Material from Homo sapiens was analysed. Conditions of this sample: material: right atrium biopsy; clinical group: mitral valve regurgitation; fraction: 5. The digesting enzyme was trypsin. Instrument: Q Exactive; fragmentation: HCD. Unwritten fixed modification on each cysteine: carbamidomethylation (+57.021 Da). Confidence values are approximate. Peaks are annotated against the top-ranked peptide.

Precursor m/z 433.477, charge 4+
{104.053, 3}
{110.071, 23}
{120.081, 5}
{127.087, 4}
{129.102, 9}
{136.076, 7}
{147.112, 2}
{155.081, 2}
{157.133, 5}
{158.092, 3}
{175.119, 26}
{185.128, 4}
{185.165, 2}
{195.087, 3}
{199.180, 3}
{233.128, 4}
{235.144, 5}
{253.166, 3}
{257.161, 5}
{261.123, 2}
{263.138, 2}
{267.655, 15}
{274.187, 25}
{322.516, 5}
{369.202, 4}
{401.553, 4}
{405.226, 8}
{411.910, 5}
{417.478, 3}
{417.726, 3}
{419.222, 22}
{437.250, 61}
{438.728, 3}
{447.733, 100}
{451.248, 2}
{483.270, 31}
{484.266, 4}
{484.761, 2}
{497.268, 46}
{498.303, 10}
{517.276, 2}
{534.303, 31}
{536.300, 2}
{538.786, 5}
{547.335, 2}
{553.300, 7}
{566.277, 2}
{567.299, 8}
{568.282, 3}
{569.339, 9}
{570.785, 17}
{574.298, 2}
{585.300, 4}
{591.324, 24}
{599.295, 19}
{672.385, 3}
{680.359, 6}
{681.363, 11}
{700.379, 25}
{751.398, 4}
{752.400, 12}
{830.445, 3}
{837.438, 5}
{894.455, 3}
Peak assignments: y1 +R (175.12) | y2 +V (274.19) | y3 +Y (437.25) | y4 +P (534.30) | y4(2+) (267.66) | y5 +G (591.32) | b4 (498.30) | b5 +A (569.34) | b6 +M (700.38) | b7 +H (837.44) | b7(2+) (419.22) | b8 +G (894.46) | b8(2+) (447.73) | b9(2+) +V (497.27) | b10(2+) +M[+15.9949] (570.79) | b11(2+) +G (599.30) | y1-NH3 (158.09) | y2-NH3 (257.16) | y4-NH3 (517.28) | y5-NH3 (574.30) | y8-CH4SO (830.45) | b2-NH3 (253.17) | b2-NH3(2+) (127.09) | b8-H2O(2+) (438.73) | a6 (672.39) | precursor-CH4SO(4+) (417.48) | internal-GP (155.08) | internal-HG (195.09) | internal-PY-CO (233.13) | internal-YV-CO (235.14) | internal-PY (261.12) | internal-YV (263.14) | immonium M (104.05) | immonium H (110.07) | immonium Y (136.08) | precursor-CH4SO(4+)+i (417.73)
Peptide call: IRIDAMHGVM[+15.9949]GPYVR (confident)
Bonds covered: 11 of 14 | Protein: Phosphoglucomutase-like protein 5 (PGM5, Q15124) | Position in protein: 225-239 | Protein's organism: Homo sapiens | Neutral mass: 1729.879 Da | Stretches of unproven order: I1-D4